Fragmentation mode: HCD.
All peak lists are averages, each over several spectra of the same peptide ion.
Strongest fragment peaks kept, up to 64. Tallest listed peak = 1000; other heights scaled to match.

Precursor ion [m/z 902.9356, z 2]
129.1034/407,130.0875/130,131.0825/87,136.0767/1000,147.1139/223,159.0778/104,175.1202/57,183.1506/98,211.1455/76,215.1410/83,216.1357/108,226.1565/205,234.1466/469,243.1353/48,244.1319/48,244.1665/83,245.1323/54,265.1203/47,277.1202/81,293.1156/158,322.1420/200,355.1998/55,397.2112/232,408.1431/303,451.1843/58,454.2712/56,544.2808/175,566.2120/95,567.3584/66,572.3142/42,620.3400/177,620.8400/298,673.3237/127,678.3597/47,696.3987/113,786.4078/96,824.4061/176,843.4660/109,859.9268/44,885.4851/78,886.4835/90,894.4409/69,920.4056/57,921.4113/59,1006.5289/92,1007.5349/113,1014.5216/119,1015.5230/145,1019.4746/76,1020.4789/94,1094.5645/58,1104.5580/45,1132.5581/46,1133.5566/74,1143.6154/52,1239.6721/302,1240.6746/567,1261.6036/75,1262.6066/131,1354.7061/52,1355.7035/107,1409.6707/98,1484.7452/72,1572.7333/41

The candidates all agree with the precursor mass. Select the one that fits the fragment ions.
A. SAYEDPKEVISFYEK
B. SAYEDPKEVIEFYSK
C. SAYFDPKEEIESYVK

Which one? B, SAYEDPKEVIEFYSK.

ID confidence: secure
Labelled peaks: immonium Y at 136.0767 | y(2) at 234.1466 | y(1)-H2O at 129.1034 | int YED at 408.1431 | y(10) at 1239.6721 | y(3) at 397.2112 | y(1) at 147.1139 | int PK at 226.1565 | b(3) at 322.1420 | y(10)^2 at 620.3400 | y(4) at 544.2808 | int YE at 293.1156 | y(8) 13C at 1015.5230 | y(1)-NH3 at 130.0875 | y(5) at 673.3237 | y(8) at 1014.5216 | int PKEVIE at 696.3987 | y(2)-H2O at 216.1357 | b(2) at 159.0778 | y(6) at 786.4078 | b(5) at 566.2120 | b(9) 13C at 1020.4789 | a(2) at 131.0825 | int IE-CO at 215.1410 | int EF at 277.1202 | y(7) at 885.4851 | b(9) at 1019.4746 | b(11) at 1261.6036 | int PKEVI at 567.3584 | b(8) 13C at 921.4113 | b(4) at 451.1843 | b(8) at 920.4056 | int PKEV at 454.2712 | int PKE at 355.1998 | y(11) at 1354.7061 | int IE at 243.1353 | int YE-CO at 265.1203 | b(10) at 1132.5581 | a(10) at 1104.5580